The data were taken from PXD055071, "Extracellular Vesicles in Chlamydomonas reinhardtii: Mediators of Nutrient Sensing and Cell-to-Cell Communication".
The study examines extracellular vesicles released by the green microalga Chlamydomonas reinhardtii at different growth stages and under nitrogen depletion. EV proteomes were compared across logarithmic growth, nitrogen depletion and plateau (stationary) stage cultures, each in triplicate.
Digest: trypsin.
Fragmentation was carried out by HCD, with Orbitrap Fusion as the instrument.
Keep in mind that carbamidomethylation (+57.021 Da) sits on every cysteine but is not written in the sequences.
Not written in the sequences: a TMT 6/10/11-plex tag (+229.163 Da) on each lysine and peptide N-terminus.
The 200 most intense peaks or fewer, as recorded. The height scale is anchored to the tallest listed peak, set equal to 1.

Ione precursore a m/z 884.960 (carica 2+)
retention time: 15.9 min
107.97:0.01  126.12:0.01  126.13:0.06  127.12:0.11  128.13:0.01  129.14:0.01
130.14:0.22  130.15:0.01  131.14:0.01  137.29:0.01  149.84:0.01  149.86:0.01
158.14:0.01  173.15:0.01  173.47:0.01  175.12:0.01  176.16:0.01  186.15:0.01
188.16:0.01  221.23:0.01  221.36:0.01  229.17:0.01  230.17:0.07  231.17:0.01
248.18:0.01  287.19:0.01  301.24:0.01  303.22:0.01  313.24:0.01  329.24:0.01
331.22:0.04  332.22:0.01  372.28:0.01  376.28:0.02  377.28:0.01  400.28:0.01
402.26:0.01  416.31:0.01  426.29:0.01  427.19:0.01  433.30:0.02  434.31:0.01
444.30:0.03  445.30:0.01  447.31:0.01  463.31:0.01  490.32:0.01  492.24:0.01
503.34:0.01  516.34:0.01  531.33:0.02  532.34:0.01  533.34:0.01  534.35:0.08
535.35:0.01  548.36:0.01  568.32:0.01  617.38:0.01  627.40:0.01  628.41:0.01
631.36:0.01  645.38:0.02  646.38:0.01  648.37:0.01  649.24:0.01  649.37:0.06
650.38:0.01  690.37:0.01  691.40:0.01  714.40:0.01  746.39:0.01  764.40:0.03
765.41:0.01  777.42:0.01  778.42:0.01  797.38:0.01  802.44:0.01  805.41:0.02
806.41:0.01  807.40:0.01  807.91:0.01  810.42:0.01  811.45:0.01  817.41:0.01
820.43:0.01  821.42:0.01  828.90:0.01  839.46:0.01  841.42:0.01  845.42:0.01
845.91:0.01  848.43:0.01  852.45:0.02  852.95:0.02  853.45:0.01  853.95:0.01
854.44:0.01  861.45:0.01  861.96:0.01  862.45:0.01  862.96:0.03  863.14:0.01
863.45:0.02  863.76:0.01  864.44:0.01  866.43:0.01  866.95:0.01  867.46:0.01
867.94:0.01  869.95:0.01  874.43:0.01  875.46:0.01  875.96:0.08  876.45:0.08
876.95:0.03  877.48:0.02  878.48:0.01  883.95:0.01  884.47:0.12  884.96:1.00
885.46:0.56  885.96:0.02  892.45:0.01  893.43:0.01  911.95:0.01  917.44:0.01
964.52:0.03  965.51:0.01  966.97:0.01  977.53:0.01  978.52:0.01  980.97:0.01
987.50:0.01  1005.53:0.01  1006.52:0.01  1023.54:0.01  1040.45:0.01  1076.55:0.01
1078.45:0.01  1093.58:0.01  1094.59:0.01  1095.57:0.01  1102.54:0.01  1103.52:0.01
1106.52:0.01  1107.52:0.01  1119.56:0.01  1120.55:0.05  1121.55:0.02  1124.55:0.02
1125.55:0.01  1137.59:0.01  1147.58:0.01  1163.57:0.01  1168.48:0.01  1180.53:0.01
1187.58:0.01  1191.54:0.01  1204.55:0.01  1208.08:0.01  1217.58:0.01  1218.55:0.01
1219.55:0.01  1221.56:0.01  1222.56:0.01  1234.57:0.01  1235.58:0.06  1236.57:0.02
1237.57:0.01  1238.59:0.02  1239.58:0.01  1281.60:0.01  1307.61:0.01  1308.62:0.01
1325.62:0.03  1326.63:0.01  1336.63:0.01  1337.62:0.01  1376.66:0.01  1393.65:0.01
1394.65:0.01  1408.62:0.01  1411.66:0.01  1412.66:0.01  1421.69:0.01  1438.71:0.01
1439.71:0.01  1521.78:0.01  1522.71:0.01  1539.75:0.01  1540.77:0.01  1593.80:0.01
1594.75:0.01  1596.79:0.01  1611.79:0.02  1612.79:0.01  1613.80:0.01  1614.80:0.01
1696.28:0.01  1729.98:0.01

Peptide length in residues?
12 residues in total.

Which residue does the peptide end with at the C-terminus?
Lysine, symbol K.

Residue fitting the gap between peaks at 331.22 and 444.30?
The gap is 113.08, which matches leucine or isoleucine (L/I), residue mass 113.08.

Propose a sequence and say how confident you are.
1) TLSNCSLDDTGK - confident

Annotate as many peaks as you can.
- 126.12: reporter ion
- 126.13: reporter ion
- 127.12: reporter ion
- 128.13: reporter ion
- 129.14: reporter ion
- 130.14: reporter ion
- 131.14: reporter ion
- 230.17: tag ion
- 231.17: tag ion iso1
- 303.22: a1
- 331.22: b1
- 332.22: b1 iso1
- 376.28: y1
- 377.28: y1 iso1
- 416.31: a2
- 426.29: b2-18
- 433.30: y2
- 444.30: b2
- 503.34: a3
- 516.34: y3-18
- 531.33: b3
- 532.34: b3 iso1
- 534.35: y3
- 535.35: y3 iso1
- 617.38: a4
- 631.36: y4-18
- 645.38: b4
- 646.38: b4 iso1
- 649.37: y4
- 650.38: y4 iso1
- 746.39: y5-18
- 764.40: y5
- 765.41: y5 iso1
- 777.42: a5
- 778.42: a5 iso1
- 805.41: b5
- 806.41: b5 iso1
- 864.44: a6
- 874.43: b6-18
- 875.96: precursor-18^2+
- 876.45: precursor-18^2+ iso1
- 876.95: precursor-18^2+ iso2
- 877.48: y6
- 878.48: y6 iso1
- 884.96: precursor^2+
- 885.46: precursor^2+ iso1
- 892.45: b6
- 964.52: y7
- 977.53: a7
- 1005.53: b7
- 1102.54: b8-18
- 1107.52: y8-17
- 1120.55: b8
- 1121.55: b8 iso1
- 1124.55: y8
- 1125.55: y8 iso1
- 1217.58: b9-18
- 1218.55: b9-17
- 1219.55: b9-17 iso1
- 1221.56: y9-17
- 1222.56: y9-17 iso1
- 1235.58: b9
- 1236.57: b9 iso1
- 1238.59: y9
- 1307.61: y10-18
- 1308.62: y10-18 iso1
- 1325.62: y10
- 1326.63: y10 iso1
- 1336.63: b10
- 1393.65: b11
- 1394.65: b11 iso1
- 1438.71: y11
- 1439.71: y11 iso1

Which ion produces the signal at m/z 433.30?
You are looking at y2 at m/z 433.30, which corresponds to the last 2 residues (GK), charge 1+.

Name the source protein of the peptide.
Uncharacterized protein (CHLRE_18g750047v5, A0A2K3CNK7), residues 2673 to 2684 (not unique: other genes encoding it, 1).

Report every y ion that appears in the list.
y1, y2, y3, y4, y5, y6, y7, y8, y9, y10 and y11.